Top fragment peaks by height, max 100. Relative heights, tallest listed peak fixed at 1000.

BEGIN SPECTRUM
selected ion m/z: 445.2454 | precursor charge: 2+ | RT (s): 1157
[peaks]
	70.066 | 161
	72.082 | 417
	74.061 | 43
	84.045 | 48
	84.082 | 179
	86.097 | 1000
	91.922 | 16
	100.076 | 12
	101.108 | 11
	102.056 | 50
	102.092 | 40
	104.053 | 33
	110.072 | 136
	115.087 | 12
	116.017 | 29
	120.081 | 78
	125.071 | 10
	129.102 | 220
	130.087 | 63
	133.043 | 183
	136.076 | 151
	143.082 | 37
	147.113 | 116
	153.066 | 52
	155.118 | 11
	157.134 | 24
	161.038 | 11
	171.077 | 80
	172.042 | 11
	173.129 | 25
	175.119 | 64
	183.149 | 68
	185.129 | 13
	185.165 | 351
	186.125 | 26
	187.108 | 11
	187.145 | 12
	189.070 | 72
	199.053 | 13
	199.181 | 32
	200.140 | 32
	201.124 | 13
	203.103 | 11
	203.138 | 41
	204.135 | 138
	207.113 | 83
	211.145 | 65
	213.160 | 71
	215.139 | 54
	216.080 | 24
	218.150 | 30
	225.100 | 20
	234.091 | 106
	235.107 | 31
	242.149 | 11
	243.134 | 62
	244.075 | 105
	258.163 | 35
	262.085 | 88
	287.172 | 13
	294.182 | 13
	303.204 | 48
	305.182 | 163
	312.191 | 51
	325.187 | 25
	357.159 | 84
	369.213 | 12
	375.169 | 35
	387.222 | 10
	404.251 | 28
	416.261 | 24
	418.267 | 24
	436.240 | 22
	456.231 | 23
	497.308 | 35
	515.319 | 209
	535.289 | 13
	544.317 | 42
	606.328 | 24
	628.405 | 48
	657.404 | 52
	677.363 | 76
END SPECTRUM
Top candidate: C(cam)TLPLTGK 99%
Share of listed intensity explained: 57%
Bonds covered: 6 of 7
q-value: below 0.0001
Protein match: Succinyl-CoA:3-ketoacid coenzyme A transferase 1, mitochondrial (Oxct1, Q9D0K2)
Protein positions: 456-463
Species: Mus musculus
Observed mass: 888.476 Da
Order taken from the database: C1-T2
Peak labels:
  147.113 y1
  204.135 y2
  305.182 y3
  418.267 y4
  515.319 y5
  258.163 y5++
  628.405 y6
  262.085 b2
  375.169 b3
  129.102 y1-H2O
  130.087 y1-NH3
  186.125 y2-H2O
  187.108 y2-NH3
  287.172 y3-H2O
  201.124 y4-NH3++
  497.308 y5-H2O
  244.075 b2-H2O
  357.159 b3-H2O
  133.043 a1
  234.091 a2
  436.240 p-H2O++
  183.149 int. LP-CO
  187.145 int. TL-CO
  211.145 int. LP
  215.139 int. TL
  294.182 int. TLP-H2O
  312.191 int. TLP
  369.213 int. PLTG
  70.066 Imm-P
  74.061 Imm-T
  84.082 Imm-K-NH3
  86.097 Imm-L/I
  101.108 Imm-K

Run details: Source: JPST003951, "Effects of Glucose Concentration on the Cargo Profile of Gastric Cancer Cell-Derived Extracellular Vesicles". Biological source: Mus musculus. Recorded for this sample: strain: GAN-KP gastric cancer cells; material: extracellular vesicles from conditioned medium. Enzyme used for proteolysis: trypsin. Note that the instrument was Q Exactive.